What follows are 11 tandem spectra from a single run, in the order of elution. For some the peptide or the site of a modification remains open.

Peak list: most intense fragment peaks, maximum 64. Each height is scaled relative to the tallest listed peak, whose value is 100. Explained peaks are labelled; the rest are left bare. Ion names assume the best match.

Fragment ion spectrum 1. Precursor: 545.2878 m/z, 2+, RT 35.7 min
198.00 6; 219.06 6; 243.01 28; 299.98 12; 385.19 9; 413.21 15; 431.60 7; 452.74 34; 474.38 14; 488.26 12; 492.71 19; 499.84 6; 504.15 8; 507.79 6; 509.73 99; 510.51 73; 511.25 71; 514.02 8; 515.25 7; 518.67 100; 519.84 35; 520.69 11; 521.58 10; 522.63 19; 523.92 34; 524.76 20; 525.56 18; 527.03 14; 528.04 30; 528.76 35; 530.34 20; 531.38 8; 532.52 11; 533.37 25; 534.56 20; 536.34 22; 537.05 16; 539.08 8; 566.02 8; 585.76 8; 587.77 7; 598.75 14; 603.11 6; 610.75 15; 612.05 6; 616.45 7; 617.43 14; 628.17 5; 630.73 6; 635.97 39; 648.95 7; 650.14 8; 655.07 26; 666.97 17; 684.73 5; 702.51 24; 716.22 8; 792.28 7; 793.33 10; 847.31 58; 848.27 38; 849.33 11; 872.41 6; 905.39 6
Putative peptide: no reliable match

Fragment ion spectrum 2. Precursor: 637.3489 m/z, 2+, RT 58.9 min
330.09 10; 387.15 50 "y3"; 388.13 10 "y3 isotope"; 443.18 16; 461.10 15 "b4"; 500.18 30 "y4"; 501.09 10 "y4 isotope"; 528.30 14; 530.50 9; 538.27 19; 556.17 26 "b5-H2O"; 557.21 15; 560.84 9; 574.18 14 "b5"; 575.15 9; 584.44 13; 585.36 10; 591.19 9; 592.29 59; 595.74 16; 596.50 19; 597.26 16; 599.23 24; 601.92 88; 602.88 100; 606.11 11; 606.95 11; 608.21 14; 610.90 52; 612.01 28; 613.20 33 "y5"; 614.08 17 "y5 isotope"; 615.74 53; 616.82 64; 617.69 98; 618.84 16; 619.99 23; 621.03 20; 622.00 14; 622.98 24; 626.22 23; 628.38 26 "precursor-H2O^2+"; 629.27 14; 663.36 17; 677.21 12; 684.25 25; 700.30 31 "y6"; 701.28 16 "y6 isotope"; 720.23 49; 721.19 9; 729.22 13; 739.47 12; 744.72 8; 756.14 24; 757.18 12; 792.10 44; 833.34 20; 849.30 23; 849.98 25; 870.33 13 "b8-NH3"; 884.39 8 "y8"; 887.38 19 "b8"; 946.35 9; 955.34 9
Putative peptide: (+57.02)-FGQAISLLPDR (low, 45%) / another sequence or form (low, 55%)

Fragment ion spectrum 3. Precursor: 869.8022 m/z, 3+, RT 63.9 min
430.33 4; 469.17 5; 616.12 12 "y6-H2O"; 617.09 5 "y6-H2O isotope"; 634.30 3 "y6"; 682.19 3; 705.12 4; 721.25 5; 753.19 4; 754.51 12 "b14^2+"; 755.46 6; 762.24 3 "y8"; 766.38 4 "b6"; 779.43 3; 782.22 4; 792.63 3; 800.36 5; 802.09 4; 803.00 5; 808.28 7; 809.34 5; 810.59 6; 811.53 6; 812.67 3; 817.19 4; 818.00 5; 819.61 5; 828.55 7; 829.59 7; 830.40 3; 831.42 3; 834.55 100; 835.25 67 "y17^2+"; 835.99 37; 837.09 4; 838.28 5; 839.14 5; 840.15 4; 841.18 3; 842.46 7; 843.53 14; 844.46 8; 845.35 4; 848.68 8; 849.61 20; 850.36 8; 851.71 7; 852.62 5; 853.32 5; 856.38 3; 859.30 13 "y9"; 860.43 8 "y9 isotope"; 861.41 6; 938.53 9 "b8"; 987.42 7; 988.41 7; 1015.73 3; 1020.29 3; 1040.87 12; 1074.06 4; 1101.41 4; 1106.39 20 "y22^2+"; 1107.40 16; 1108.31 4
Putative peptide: (+57.02)-LKPEQLGDISVGNVLQPGAGAIM(+15.99)AR (very low, 35%) / another sequence or form (medium, 65%)

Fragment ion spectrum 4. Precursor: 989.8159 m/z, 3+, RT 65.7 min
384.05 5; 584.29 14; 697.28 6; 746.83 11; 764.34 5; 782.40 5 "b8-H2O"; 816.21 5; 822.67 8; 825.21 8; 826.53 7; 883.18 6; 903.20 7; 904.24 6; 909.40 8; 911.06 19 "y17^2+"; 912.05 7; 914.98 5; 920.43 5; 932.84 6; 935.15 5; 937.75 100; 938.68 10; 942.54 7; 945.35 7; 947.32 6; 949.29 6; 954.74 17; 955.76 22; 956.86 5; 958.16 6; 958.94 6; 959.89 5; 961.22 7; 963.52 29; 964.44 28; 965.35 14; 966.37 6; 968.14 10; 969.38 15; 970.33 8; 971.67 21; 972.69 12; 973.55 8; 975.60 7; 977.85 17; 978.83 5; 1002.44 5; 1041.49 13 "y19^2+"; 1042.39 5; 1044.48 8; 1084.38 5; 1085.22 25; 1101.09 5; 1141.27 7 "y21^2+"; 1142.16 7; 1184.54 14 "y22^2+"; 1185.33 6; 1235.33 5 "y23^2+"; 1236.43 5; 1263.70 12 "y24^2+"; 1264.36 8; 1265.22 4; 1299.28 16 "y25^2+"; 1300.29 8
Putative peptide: ELQAGTSLSLFGDSYETQVIAH(+57.02)GQGSSK (very low, 20%) / ELQAGTSLSLFGDSYE(+57.02)TQVIAHGQGSSK (very low, 10%) / another sequence or form (medium, 70%)

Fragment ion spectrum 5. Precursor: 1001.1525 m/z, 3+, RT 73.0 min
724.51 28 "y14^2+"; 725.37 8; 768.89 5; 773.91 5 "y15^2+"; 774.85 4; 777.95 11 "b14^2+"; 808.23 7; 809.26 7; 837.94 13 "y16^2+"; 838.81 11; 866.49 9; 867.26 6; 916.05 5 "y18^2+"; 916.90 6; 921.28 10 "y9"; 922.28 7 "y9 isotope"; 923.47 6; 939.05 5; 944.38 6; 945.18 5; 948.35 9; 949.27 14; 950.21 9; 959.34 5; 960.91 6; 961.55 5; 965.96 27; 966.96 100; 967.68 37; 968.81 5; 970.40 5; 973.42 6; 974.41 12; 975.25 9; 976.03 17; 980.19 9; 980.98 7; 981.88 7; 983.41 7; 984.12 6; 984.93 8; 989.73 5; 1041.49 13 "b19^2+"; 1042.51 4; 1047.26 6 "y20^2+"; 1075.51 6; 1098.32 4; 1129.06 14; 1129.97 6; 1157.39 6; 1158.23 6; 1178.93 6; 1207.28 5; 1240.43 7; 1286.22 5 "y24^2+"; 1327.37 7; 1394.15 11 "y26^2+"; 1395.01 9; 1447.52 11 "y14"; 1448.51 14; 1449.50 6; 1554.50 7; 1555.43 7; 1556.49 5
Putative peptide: (+57.02)-ASNTSEVYFDGVKVPSENVLGEVGDGFK (very low, 25%) / another sequence or form (medium, 75%)

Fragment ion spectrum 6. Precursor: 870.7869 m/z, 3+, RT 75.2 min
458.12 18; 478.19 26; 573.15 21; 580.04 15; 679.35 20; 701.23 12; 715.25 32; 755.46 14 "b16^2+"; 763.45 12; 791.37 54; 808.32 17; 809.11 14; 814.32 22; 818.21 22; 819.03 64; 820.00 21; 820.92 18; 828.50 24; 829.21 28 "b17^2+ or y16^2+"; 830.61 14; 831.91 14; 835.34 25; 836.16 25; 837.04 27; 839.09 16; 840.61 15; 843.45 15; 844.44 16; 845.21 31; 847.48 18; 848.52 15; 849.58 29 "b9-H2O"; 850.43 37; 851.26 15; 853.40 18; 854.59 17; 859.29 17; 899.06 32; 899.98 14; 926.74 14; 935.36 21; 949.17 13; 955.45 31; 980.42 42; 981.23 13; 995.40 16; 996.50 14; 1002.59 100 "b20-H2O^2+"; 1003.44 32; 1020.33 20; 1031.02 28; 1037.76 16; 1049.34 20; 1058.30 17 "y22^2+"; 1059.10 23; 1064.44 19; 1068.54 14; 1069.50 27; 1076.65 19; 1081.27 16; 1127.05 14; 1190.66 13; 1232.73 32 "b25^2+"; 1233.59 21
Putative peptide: (+57.02)-VLILGSGGLSIGQAGEFDYSGSQAVK (very low, 30%) / another sequence or form (medium, 70%)

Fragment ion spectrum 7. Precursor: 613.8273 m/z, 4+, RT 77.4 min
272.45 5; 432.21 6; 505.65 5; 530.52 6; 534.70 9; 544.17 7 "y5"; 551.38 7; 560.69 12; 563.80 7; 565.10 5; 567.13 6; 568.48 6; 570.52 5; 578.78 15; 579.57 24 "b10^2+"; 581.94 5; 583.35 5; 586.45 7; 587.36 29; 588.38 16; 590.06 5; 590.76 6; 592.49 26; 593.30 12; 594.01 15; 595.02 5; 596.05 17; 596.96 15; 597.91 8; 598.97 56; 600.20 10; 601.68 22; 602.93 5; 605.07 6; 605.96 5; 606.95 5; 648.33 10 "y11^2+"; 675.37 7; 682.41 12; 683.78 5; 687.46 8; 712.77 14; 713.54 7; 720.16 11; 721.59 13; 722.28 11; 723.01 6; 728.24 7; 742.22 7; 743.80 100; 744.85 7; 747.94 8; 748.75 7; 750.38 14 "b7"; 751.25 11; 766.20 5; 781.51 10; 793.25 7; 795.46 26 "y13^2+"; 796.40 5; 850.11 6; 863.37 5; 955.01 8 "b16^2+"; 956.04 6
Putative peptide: (+57.02)-VLRPGGLLFFWEHVAEPQGSR (low, 60%) / another sequence or form (low, 40%)

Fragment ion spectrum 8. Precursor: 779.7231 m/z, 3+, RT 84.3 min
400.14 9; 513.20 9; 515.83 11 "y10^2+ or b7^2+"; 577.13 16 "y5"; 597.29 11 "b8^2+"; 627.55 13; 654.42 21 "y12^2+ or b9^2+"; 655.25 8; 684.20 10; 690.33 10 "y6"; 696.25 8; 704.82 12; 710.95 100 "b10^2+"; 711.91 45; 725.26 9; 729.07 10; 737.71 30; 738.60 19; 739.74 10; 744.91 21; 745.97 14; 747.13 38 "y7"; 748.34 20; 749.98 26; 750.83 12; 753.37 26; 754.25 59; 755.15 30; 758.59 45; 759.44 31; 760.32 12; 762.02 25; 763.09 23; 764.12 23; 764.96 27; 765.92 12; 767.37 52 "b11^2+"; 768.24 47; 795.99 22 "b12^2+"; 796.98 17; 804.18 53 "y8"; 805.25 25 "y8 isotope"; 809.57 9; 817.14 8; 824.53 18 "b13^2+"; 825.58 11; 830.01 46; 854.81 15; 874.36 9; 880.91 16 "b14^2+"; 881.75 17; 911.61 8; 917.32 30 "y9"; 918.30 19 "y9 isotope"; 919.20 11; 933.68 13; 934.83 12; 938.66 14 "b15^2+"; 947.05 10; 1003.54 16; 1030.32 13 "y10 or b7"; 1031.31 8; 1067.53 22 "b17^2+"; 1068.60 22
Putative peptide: (+57.02)-RFFPYYVYNIIGGLDEEGK (medium, 65%) / another sequence or form (very low, 35%)

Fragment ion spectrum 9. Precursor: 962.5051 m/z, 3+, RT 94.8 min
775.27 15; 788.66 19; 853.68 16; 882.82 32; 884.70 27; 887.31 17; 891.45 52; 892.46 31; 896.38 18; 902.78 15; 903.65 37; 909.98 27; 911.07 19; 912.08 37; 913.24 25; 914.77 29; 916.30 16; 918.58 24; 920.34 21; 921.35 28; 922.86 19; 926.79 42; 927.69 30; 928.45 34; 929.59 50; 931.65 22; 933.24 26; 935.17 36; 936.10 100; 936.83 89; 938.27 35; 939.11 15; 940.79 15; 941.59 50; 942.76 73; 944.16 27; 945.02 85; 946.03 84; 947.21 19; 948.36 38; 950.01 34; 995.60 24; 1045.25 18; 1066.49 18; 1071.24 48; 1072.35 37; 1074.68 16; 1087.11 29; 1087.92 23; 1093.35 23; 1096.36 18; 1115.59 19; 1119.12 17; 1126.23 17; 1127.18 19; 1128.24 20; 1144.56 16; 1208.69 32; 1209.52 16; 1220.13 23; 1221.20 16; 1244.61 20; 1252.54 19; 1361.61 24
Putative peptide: no peptide assigned

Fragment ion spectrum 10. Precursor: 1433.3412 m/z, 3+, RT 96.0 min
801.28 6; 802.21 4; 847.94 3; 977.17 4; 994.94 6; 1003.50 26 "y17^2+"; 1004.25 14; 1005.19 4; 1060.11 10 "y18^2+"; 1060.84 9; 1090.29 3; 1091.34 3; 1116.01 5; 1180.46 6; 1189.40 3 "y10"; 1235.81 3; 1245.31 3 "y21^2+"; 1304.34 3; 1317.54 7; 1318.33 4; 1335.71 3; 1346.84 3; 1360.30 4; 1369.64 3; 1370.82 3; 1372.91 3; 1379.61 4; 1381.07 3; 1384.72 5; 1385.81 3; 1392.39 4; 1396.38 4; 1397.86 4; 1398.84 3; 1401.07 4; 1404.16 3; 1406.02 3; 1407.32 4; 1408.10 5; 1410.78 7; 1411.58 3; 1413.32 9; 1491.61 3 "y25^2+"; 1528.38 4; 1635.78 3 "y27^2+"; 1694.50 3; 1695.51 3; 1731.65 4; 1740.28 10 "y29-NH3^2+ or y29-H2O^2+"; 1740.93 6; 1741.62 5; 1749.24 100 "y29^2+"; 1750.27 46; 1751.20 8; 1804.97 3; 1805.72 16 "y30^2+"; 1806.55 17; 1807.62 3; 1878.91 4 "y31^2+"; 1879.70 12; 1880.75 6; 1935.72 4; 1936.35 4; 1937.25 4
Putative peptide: LQGELFLPEC(+57.02)QYWGSELQLPTLNFEDVLNDDDHAYK with an M+1 precursor (fairly high, 85%) / another sequence or form (very low, 15%)

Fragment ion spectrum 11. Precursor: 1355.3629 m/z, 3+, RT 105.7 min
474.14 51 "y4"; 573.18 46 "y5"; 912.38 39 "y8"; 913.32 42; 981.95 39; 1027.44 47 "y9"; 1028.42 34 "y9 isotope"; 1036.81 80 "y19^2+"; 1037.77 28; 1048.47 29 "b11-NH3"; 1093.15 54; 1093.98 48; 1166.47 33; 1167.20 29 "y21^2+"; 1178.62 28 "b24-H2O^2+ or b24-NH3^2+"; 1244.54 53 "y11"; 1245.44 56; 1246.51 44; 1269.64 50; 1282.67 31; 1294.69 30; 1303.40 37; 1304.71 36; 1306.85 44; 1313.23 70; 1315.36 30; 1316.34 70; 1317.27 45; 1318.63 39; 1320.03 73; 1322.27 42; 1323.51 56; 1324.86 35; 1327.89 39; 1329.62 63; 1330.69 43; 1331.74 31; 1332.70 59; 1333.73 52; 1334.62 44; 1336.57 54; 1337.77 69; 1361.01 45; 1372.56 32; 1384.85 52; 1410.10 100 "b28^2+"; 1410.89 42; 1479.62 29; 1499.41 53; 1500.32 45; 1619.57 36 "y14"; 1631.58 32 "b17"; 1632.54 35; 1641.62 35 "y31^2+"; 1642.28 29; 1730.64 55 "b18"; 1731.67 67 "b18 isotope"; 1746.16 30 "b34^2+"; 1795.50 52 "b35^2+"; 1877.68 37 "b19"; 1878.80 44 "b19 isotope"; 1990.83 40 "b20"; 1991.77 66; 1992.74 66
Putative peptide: LGPNSGQQPGEPLADGLVFLPATLAFN(+0.98)LGC(+57.02)DPLEVGELR with an M+1 precursor (low, 50%) / LGPNSGQQPGEPLADGLVFLPATLAFNLGC(+57.02)DPLEVGELR with an M+2 precursor (very low, 20%) / LGPN(+0.98)SGQQPGEPLADGLVFLPATLAFNLGC(+57.02)DPLEVGELR with an M+1 precursor (very low, 10%) / another sequence or form (very low, 20%)

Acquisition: Conditions of this sample: material: liver. The proteins underwent trypsin digestion. Fragmentation type: CID. Fragment masses are of low resolution, good to about 0.5 m/z.